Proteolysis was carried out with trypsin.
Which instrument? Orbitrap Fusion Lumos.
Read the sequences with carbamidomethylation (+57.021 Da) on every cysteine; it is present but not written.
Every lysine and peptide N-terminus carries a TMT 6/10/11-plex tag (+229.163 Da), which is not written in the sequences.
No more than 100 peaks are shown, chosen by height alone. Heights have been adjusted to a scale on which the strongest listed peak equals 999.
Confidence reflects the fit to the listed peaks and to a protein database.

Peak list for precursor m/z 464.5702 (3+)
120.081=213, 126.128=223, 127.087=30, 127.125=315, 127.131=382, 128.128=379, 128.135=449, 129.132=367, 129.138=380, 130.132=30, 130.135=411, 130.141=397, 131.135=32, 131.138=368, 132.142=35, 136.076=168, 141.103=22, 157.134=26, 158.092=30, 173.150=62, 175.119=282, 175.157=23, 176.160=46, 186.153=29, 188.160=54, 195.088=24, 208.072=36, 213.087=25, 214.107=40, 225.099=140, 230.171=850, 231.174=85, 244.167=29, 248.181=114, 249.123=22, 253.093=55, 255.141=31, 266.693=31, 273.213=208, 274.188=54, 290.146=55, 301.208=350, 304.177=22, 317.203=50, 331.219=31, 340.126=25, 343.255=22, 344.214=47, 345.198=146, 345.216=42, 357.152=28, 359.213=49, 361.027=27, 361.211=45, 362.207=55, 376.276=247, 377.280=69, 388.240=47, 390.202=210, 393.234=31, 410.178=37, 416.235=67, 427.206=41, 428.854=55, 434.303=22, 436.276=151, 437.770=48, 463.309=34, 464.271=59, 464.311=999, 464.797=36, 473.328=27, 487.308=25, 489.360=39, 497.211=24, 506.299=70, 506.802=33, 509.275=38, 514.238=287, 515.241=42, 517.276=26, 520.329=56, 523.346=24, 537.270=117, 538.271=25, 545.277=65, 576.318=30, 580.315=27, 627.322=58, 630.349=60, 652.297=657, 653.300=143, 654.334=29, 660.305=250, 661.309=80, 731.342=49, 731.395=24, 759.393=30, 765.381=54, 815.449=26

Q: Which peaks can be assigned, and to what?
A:
mz,ion
120.081,F immonium
126.128,reporter
127.125,reporter
127.131,reporter
128.128,reporter
128.135,reporter
129.132,reporter
129.138,reporter
130.132,reporter
130.135,reporter
130.141,reporter
131.135,reporter
131.138,reporter
132.142,reporter 13C
158.092,y_1-NH3
175.119,y_1
214.107,y_3²⁺
230.171,whole tag
231.174,whole tag 13C
290.146,y_2
340.126,SHD internal
362.207,a_1
390.202,b_1
410.178,y_3-NH3
427.206,y_3
497.211,y_4-NH3
509.275,a_2
514.238,y_4
515.241,y_4 13C
537.270,b_2
538.271,b_2 13C
627.322,y_5
652.297,b_3
653.300,b_3 13C
765.381,b_4

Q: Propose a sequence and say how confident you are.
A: CFDLISHDR (99%)

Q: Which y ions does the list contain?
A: y1, y2, y3, y4 and y5.

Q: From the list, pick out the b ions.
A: b1, b2, b3 and b4.